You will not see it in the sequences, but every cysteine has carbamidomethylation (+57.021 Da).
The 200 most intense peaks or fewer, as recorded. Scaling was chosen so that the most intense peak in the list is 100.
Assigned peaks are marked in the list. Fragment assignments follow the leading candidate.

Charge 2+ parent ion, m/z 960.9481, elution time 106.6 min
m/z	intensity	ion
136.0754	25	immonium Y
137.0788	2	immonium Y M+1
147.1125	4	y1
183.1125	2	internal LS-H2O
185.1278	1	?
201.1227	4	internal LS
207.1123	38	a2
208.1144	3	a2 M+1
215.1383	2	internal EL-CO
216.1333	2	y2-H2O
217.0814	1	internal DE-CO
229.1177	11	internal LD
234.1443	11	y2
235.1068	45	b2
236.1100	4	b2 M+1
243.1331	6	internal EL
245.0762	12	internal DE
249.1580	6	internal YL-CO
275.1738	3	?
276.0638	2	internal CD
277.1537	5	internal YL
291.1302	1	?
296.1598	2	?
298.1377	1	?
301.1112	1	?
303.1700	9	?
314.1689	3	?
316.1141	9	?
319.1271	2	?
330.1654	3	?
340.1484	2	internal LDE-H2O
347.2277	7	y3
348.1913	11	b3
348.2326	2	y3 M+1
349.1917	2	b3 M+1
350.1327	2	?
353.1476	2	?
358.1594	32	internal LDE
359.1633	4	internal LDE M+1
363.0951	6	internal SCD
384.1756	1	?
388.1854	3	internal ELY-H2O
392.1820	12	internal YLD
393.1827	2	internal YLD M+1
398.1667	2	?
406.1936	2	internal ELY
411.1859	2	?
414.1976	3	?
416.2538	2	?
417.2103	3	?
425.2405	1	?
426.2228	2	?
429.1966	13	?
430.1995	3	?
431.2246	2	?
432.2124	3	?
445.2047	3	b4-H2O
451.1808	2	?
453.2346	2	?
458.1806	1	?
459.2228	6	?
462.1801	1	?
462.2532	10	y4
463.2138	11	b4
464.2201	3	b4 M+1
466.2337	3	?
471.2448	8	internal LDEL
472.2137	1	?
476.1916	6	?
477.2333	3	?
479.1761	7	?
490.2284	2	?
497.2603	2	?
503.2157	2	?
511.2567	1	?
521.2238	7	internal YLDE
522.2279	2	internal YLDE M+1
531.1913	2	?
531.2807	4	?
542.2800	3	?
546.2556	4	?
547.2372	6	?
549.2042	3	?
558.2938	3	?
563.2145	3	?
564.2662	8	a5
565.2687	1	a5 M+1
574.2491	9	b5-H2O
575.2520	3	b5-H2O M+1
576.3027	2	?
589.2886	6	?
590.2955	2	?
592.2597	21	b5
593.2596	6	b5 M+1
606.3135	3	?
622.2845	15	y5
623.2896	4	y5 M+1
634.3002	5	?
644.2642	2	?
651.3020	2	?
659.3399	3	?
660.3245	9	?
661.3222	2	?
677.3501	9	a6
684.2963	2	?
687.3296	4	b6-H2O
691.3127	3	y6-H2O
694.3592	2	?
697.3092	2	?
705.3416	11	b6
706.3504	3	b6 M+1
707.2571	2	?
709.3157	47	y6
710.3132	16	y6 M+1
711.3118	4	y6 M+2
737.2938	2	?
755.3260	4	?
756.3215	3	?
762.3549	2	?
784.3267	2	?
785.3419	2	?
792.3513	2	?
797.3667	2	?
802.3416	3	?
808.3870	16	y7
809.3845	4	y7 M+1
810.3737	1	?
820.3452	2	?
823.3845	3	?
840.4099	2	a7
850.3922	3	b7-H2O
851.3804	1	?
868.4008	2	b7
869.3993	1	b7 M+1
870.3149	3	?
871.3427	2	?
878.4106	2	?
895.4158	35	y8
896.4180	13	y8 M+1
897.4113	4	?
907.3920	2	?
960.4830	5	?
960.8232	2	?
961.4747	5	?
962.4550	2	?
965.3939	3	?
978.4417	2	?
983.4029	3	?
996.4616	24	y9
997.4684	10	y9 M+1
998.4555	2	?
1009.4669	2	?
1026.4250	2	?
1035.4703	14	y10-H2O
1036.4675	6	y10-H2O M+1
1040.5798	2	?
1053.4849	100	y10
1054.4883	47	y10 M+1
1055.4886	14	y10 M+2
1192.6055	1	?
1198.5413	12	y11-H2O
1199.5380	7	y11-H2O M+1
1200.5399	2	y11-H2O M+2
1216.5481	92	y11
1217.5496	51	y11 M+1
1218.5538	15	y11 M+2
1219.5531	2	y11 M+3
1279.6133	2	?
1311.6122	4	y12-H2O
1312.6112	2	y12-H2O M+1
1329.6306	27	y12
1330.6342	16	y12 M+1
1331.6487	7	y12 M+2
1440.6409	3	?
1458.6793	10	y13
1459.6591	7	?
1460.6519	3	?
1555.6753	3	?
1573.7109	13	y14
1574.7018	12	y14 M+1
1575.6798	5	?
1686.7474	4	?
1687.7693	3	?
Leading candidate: AYLDELYGTSVSCDLSK, almost certain, 99%
Mods: only the fixed ones; Calculated mass: 1919.8823 Da; Precursor mass error: -0.3 ppm; Bonds covered: 15 of 16; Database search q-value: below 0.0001; Protein match: Metalloprotease (BATR1942_06230, A0ABM5LWT2); Neutral mass: 1919.882 Da; Order taken from the database: A1-Y2

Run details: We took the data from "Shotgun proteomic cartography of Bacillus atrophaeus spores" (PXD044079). Sample from Bacillus atrophaeus ATCC 9372. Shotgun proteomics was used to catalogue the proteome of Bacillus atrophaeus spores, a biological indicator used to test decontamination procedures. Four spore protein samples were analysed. Sample conditions: strain: ATCC 9372; material: spores; extract: SDS-PAGE single band, trypsin digest. Protease used: trypsin. Data were collected on Q Exactive HF.